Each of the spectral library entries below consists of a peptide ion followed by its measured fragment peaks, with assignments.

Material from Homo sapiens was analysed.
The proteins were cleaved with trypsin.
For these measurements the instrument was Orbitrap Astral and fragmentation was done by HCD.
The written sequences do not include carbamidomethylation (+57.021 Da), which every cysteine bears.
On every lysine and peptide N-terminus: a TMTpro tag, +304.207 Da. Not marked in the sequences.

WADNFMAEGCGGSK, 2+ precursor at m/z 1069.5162
110.071 20
138.054 41
141.065 12
145.075 21
159.090 12 immonium W
171.047 15
176.159 17
204.088 33
230.170 17
248.192 17
300.135 12
308.113 21
312.166 16
322.241 13
323.222 34
349.151 34
352.705 23
406.258 17
432.208 16
451.318 13 y(1)
466.010 13
473.199 15
491.296 22 b(1)
510.324 23
532.181 30
538.356 12 y(2)
543.206 35
549.212 18
549.282 14
560.106 17
562.195 15
564.298 30
617.295 17
651.889 24
677.354 18 b(3)
707.342 22
747.001 19
812.422 22 y(5)
818.416 13
837.329 14
852.435 43 y(6)-NH3
869.447 32 y(6)
885.456 20
893.475 23
904.459 28
910.469 31 a(5)
938.468 100 b(5)
960.421 20
972.486 18
1039.430 15
1112.553 15
1117.551 13
1260.295 86
1269.592 28 b(8)
1312.547 22
1343.726 18
1384.631 23
1444.634 13 y(11)-NH3
1641.678 18
1661.604 24
1712.959 16
1774.835 15
1917.893 30
1982.965 20
Estimated probability: 0.99